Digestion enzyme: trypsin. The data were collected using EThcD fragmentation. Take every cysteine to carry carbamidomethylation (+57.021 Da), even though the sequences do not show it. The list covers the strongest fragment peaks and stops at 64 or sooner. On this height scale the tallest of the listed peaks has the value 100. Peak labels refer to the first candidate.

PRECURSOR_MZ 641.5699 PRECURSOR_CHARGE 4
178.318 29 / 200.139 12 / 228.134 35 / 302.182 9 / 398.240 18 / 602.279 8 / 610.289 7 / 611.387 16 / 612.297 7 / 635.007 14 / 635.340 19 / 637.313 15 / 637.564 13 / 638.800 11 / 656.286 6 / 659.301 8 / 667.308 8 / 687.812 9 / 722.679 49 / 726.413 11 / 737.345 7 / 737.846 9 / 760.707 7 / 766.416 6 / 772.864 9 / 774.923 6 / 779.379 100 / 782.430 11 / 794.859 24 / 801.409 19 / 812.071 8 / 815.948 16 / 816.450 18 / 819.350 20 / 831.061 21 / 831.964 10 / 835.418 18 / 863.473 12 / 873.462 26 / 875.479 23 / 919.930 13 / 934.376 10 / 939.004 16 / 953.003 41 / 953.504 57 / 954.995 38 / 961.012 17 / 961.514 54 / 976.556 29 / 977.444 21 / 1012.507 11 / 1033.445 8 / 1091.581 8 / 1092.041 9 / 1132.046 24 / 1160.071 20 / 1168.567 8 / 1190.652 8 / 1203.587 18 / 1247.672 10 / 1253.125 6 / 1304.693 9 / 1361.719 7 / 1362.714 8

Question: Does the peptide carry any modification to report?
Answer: Modifications to report: none.

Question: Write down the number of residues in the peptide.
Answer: Its length is 25 residues.

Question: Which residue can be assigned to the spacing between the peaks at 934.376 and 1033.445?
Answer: Gap: 99.069 | Match: valine (V) | Residue mass: 99.068

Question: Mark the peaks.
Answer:
- a2, 200.139
- b2, 228.134
- c3, 302.182
- b4, 398.240
- z11++, 602.279
- y11++, 610.289
- c6, 611.387
- p-NH3++++, 637.313
- p-NH3++++ isotope, 637.564
- y12++, 638.800
- z6, 656.286
- z13++, 659.301
- y13++, 667.308
- z14++, 687.812
- y21+++, 722.679
- c7, 726.413
- z15++, 737.345
- z15++ isotope, 737.846
- c16++, 766.416
- y23+++, 779.379
- z16++, 794.859
- c17++, 815.948
- c17++ isotope, 816.450
- z7, 819.350
- c8, 863.473
- c18++, 873.462
- z18++, 919.930
- z8, 934.376
- c19++, 954.995
- c9, 976.556
- z19++, 977.444
- c20++, 1012.507
- z9, 1033.445
- c10, 1091.581
- z22++, 1132.046
- c23++, 1160.071
- y23++, 1168.567
- c11, 1190.652
- c24++, 1203.587
- c12, 1247.672
- c13, 1304.693
- c14, 1361.719
- c14 isotope, 1362.714

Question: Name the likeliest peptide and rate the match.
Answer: NLGLPVDHIDVGGGLGVDYDGTHSR
Posterior probability: 0.99

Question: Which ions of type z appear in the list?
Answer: z6, z7, z8, z9, z11, z13, z14, z15, z16, z18, z19 and z22.

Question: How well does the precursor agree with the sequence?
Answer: The expected m/z is 641.5688, making the error +1.6 ppm.